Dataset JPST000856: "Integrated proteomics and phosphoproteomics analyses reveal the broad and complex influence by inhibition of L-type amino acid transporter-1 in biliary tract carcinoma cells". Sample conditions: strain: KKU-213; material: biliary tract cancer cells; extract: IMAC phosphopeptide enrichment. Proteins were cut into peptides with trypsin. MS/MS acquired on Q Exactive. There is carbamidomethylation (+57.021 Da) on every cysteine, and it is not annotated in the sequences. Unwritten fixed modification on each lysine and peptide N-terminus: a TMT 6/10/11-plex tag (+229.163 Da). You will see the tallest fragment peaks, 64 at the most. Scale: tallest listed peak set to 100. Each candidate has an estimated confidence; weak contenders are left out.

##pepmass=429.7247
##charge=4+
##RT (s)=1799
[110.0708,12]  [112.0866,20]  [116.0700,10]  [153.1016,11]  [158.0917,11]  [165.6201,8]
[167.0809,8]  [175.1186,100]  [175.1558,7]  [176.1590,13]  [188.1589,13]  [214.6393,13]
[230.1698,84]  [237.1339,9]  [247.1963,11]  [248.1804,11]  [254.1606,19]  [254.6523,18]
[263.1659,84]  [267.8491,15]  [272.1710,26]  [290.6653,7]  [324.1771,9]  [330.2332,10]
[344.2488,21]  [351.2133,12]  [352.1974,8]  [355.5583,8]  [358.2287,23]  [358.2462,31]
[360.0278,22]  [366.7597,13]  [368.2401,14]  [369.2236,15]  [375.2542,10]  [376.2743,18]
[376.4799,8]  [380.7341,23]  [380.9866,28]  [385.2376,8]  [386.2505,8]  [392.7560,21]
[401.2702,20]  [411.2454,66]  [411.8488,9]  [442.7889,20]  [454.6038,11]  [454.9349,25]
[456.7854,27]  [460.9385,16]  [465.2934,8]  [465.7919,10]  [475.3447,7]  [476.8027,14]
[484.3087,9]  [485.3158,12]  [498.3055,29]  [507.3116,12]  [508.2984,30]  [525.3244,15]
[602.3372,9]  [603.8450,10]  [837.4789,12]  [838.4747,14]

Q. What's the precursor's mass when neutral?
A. 1714.870 Da, calculated as (m/z − 1.00728) × 4.

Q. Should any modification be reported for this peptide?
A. Yes: phosphorylation on S3 and phosphorylation on T5.

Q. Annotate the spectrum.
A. 175.12 (y1+); 263.17 (y4++); 230.17 (whole tag); 411.25 (y3-NH3+); 358.25 (b2++); 508.30 (y4-NH3+); 456.79 (b4-H3PO4++); 358.23 (b1+); 392.76 (b3-H3PO4++); 112.09 (imm. R-NH3); 254.65 (y4-NH3++); 525.32 (y4+); 214.64 (y3++); 351.21 (int PPR); 507.31 (y4-H2O+); 158.09 (y1-NH3+); 330.23 (a1+)

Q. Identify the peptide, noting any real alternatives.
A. QKS(ph)QT(ph)PPRR
ID confidence: near certain, 99%

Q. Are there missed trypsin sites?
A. Missed cleavage count: 2; located after K2 and R8.